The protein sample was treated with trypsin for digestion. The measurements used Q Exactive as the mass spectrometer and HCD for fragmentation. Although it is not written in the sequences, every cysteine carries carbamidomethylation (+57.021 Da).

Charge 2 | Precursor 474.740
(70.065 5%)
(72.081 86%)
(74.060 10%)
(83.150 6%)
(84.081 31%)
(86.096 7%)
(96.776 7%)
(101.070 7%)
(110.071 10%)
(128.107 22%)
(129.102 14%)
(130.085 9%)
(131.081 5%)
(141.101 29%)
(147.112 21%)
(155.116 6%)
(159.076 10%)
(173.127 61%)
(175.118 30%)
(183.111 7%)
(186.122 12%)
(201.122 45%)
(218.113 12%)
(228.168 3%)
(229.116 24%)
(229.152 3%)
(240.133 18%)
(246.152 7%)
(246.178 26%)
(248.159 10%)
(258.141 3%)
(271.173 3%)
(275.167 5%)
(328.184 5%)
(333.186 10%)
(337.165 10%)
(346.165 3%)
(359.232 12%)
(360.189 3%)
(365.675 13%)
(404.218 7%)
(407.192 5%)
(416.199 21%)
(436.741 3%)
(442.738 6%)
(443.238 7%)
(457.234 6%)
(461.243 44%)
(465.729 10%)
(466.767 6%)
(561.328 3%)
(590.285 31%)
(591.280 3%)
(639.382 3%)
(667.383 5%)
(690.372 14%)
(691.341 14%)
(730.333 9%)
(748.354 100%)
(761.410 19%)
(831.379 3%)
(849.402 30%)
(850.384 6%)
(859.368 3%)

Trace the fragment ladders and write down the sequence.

The neutral mass calculated from the precursor m/z 474.740 and charge 2+ is 947.465 Da.

y-ion series, C-terminus onward, starting at 19.018 (water plus a proton):
y1 175.118: +156.100 = R
y2 246.152: +71.034 = A
y3 333.186: +87.034 = S
y4 404.218: +71.032 = A
y5 461.243: +57.025 = G
y6 590.285: +129.042 = E
y7 691.341: +101.056 = T
y8 748.354: +57.013 = G
y9 849.402: +101.048 = T
From the last y ion to the whole peptide (MH+): 99.07 = V

b series, N-terminal residue first, counted from a proton (1.007):
b2 201.122: +200.115 = a mass that would fit L/I + S, or T + V
b3 258.141: +57.019 = G

Matched to VTGTEGASAR, 947.467 Da calc.

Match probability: 0.99
Interpreted peaks: 72.08 = immonium V; 74.06 = immonium T; 131.08 = internal TG-CO; 159.08 = internal TG; 173.13 = a2; 175.12 = y1; 183.11 = b2-H2O; 201.12 = b2; 240.13 = b3-H2O; 246.15 = y2; 258.14 = b3; 333.19 = y3; 337.17 = y7-H2O++; 346.17 = y7++; 365.68 = y8-H2O++; 404.22 = y4; 416.20 = y9-H2O++; 443.24 = y5-H2O; 461.24 = y5; 465.73 = parent-H2O++; 590.29 = y6; 691.34 = y7; 748.35 = y8; 849.40 = y9